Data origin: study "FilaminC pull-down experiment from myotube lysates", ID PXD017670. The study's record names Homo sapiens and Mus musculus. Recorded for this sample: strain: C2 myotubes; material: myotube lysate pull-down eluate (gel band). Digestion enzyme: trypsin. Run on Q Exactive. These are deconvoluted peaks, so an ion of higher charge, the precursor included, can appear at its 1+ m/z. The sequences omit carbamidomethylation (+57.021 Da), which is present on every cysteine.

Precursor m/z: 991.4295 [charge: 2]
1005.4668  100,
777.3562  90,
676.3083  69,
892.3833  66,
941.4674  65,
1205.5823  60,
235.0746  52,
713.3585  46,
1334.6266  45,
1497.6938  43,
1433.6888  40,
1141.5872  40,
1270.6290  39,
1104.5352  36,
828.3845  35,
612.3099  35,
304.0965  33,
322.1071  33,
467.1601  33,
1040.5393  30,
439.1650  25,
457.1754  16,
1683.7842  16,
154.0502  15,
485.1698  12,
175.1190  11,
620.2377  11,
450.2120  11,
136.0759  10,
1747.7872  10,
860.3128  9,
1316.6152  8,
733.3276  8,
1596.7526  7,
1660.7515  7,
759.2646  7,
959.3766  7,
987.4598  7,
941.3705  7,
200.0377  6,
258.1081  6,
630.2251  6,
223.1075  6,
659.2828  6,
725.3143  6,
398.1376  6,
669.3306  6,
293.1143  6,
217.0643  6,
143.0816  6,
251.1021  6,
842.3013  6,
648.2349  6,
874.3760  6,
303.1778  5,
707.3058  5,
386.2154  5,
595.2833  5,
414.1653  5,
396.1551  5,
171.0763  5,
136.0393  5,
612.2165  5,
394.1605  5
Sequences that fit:
* SM(+15.99)SYYETVLDTPEM(+15.99)QR (confident, 99%)
Mods: oxidation on M2 and oxidation on M14
Formula: C83H128N20O32S2
Error: -0.0 ppm
Intensity explained: 92%
Stretches of unproven order: S1-M2, P12-E13
Peak identities: immonium Y (136.0759) | b2-CH4SO (171.0763) | y1 (175.1190) | b2-H2O (217.0643) | internal SY-CO (223.1075) | b2 (235.0746) | internal SY (251.1021) | b3-CH4SO (258.1081) | internal YE (293.1143) | y2 (303.1778) | b3-H2O (304.0965) | b3 (322.1071) | y3-CH4SO (386.2154) | internal YET (394.1605) | internal SYY-H2O (396.1551) | internal M(+15.99)SY (398.1376) | internal SYY (414.1653) | y3 (450.2120) | a4 (457.1754) | b4-H2O (467.1601) | b4 (485.1698) | y5-CH4SO (612.3099) | a5 (620.2377) | b5-H2O (630.2251) | b5 (648.2349) | y5-NH3 (659.2828) | y5 (676.3083) | y6-CH4SO (713.3585) | b6-H2O (759.2646) | y6 (777.3562) | y7-CH4SO (828.3845) | b7-H2O (860.3128) | y7-H2O (874.3760) | y7 (892.3833) | y8-CH4SO (941.4674) | b8-H2O (959.3766) | y8-H2O (987.4598) | y8 (1005.4668) | y9-CH4SO (1040.5393) | y9 (1104.5352) | y10-CH4SO (1141.5872) | y10 (1205.5823) | y11-CH4SO (1270.6290) | y11-H2O (1316.6152) | y11 (1334.6266) | y12-CH4SO (1433.6888) | y12 (1497.6938) | y13-CH4SO (1596.7526) | y13 (1660.7515) | y14-CH4SO (1683.7842) | y14 (1747.7872)